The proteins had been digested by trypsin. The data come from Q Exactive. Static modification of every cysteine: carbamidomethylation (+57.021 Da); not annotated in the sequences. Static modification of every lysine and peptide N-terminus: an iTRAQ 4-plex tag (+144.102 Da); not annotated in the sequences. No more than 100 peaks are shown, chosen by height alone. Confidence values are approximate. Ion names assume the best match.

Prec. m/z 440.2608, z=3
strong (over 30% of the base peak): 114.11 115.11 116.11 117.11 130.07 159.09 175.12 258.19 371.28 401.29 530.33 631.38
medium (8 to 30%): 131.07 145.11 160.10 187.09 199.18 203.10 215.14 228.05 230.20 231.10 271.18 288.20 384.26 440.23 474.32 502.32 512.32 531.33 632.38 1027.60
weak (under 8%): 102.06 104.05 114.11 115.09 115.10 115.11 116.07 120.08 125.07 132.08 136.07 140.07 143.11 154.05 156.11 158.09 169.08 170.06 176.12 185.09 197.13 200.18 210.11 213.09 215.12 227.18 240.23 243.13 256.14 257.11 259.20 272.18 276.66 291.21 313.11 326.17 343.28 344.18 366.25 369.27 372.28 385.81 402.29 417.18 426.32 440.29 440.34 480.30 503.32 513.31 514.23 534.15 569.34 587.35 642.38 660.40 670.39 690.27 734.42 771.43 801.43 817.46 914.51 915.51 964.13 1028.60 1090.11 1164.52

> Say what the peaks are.
175.12 [y1], 288.20 [y2], 401.29 [y3], 530.33 [y4], 631.38 [y5], 817.46 [y6], 258.19 [b1], 371.28 [b2], 502.32 [b3], 158.09 [y1-NH3], 271.18 [y2-NH3], 384.26 [y3-NH3], 512.32 [y4-H2O], 670.39 [b4-H2O], 771.43 [b5-H2O], 230.20 [a1], 343.28 [a2], 474.32 [a3], 199.18 [LI-CO internal], 203.10 [TE-CO internal], 213.09 [TE-H2O internal], 215.14 [EL-CO internal], 227.18 [LI internal], 231.10 [TE internal], 243.13 [EL internal], 326.17 [TEL-H2O internal], 344.18 [TEL internal], 417.18 [WTE internal], 102.06 [immonium E], 104.05 [immonium M], 159.09 [immonium W], 145.11 [intact tag], 114.11 [tag reporter], 114.11 [tag reporter], 115.10 [tag reporter], 115.11 [tag reporter], 115.11 [tag reporter], 116.11 [tag reporter], 117.11 [tag reporter], 160.10 [immonium W isotope], 176.12 [y1 isotope], 200.18 [LI-CO internal isotope], 259.20 [b1 isotope], 272.18 [y2-NH3 isotope], 372.28 [b2 isotope], 402.29 [y3 isotope], 503.32 [b3 isotope], 531.33 [y4 isotope], 632.38 [y5 isotope]

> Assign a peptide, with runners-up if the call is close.
  ILMWTELIR, probability 99%

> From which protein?
NADH dehydrogenase [ubiquinone] iron-sulfur protein 8, mitochondrial (Ndufs8, Q8K3J1), residues 60 to 68.

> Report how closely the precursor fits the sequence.
Using the theoretical m/z of 440.2606, one obtains an error of +0.4 ppm.

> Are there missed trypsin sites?
Zero.